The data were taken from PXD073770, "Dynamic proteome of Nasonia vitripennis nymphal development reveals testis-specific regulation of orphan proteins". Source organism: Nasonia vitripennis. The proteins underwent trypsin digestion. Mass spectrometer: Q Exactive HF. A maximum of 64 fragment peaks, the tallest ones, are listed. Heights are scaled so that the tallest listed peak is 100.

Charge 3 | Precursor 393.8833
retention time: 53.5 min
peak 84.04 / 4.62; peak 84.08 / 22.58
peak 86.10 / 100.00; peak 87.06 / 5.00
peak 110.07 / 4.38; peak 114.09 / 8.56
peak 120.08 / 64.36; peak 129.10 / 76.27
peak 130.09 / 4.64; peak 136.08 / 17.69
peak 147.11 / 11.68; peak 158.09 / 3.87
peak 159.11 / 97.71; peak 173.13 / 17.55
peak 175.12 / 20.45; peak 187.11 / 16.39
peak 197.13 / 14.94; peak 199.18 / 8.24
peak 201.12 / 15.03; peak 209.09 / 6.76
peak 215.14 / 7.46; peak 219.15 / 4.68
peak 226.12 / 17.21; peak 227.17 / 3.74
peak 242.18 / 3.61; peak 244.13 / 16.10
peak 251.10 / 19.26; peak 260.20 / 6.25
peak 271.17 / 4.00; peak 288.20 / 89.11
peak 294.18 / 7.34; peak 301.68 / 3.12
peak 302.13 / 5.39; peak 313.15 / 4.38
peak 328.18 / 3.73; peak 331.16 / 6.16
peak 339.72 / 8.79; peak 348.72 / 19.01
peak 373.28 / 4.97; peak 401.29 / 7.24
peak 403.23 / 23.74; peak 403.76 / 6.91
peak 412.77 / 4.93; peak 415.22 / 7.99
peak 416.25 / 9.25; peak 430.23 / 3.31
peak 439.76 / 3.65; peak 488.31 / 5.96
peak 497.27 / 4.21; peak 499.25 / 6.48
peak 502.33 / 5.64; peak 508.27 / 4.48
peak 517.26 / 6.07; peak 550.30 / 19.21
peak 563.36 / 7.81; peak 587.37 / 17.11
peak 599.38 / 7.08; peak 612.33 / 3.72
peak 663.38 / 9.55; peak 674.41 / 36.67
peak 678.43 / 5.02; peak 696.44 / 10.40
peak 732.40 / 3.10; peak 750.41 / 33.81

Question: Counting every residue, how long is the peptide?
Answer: Its length is 10 residues.

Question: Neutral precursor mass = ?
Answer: 1178.628 Da, the result of (m/z minus 1.00728) times 3.

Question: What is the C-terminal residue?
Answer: R (arginine).

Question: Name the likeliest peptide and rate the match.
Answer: SVDKSIFDLR
Chance of being right: 0.99

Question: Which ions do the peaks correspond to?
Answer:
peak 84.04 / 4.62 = ?; peak 84.08 / 22.58 = imm(K-NH3)
peak 86.10 / 100.00 = imm(L/I); peak 87.06 / 5.00 = ?
peak 110.07 / 4.38 = ?; peak 114.09 / 8.56 = ?
peak 120.08 / 64.36 = imm(F); peak 129.10 / 76.27 = ?
peak 130.09 / 4.64 = ?; peak 136.08 / 17.69 = ?
peak 147.11 / 11.68 = ?; peak 158.09 / 3.87 = y1-NH3
peak 159.11 / 97.71 = a2; peak 173.13 / 17.55 = internal SI-CO
peak 175.12 / 20.45 = y1; peak 187.11 / 16.39 = b2
peak 197.13 / 14.94 = ?; peak 199.18 / 8.24 = ?
peak 201.12 / 15.03 = internal SI; peak 209.09 / 6.76 = ?
peak 215.14 / 7.46 = ?; peak 219.15 / 4.68 = ?
peak 226.12 / 17.21 = ?; peak 227.17 / 3.74 = ?
peak 242.18 / 3.61 = ?; peak 244.13 / 16.10 = internal DK
peak 251.10 / 19.26 = ?; peak 260.20 / 6.25 = ?
peak 271.17 / 4.00 = y2-NH3; peak 288.20 / 89.11 = y2
peak 294.18 / 7.34 = ?; peak 301.68 / 3.12 = ?
peak 302.13 / 5.39 = b3; peak 313.15 / 4.38 = internal DKS-H2O
peak 328.18 / 3.73 = ?; peak 331.16 / 6.16 = internal DKS
peak 339.72 / 8.79 = ?; peak 348.72 / 19.01 = ?
peak 373.28 / 4.97 = ?; peak 401.29 / 7.24 = ?
peak 403.23 / 23.74 = y3; peak 403.76 / 6.91 = ?
peak 412.77 / 4.93 = ?; peak 415.22 / 7.99 = ?
peak 416.25 / 9.25 = ?; peak 430.23 / 3.31 = b4
peak 439.76 / 3.65 = y7++; peak 488.31 / 5.96 = ?
peak 497.27 / 4.21 = y8++; peak 499.25 / 6.48 = b5-H2O
peak 502.33 / 5.64 = ?; peak 508.27 / 4.48 = ?
peak 517.26 / 6.07 = b5; peak 550.30 / 19.21 = y4
peak 563.36 / 7.81 = ?; peak 587.37 / 17.11 = ?
peak 599.38 / 7.08 = ?; peak 612.33 / 3.72 = b6-H2O
peak 663.38 / 9.55 = y5; peak 674.41 / 36.67 = ?
peak 678.43 / 5.02 = ?; peak 696.44 / 10.40 = ?
peak 732.40 / 3.10 = y6-H2O; peak 750.41 / 33.81 = y6

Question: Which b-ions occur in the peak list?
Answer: b2, b3, b4 and b5.

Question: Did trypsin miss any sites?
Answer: The peptide has 1, after K4.